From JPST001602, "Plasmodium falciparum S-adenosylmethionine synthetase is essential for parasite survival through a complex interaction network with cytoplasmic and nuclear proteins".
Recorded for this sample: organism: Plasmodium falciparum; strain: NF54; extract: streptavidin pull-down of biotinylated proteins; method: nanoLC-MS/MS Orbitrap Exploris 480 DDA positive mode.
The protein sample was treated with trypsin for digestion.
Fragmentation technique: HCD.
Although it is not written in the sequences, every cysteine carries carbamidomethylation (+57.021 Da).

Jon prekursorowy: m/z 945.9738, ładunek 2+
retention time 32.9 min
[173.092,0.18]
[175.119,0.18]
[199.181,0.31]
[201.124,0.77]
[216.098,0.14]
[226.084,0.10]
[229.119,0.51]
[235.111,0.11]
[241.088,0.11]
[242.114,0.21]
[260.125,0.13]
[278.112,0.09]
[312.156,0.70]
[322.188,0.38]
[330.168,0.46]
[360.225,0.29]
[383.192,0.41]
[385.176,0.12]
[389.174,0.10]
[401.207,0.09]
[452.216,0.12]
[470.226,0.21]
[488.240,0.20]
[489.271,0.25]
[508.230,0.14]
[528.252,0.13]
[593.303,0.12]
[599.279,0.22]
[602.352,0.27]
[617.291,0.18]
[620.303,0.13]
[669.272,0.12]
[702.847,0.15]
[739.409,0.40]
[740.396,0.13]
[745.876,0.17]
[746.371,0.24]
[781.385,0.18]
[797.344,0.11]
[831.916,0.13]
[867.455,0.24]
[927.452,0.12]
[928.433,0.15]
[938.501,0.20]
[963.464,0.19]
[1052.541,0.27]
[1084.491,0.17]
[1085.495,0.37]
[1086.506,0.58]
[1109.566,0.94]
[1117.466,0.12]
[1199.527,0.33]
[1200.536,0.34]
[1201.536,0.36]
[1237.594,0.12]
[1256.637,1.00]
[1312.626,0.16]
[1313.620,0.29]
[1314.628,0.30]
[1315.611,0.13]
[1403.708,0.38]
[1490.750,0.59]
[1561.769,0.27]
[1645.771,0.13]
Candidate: DLTASFFGNAQHIENVK
Est. probability: 99%
Formula: C84H127N23O27; Calculated mass: 1889.9272 Da; Bonds covered: 14 of 16; Measured neutral mass: 1889.933 Da; Order not shown by the fragments: D1-L2, V16-K17
Interpreted peaks: {"int(TA)": 173.092, "a2": 201.124, "b2": 229.119, "int(TAS-H2O)": 242.114, "int(TAS)": 260.125, "b3-H2O": 312.156, "b3": 330.168, "y3": 360.225, "b4-H2O": 383.192, "b4": 401.207, "b5-H2O": 470.226, "b5": 488.240, "y4": 489.271, "y5": 602.352, "b6-H2O": 617.291, "y11-NH3++": 620.303, "y6": 739.409, "y13++": 745.876, "y13++ 13C": 746.371, "y14++": 781.385, "y15++": 831.916, "y7": 867.455, "y8": 938.501, "y9": 1052.541, "y10": 1109.566, "y11": 1256.637, "y12": 1403.708, "y13": 1490.750, "y14": 1561.769, "b15": 1645.771}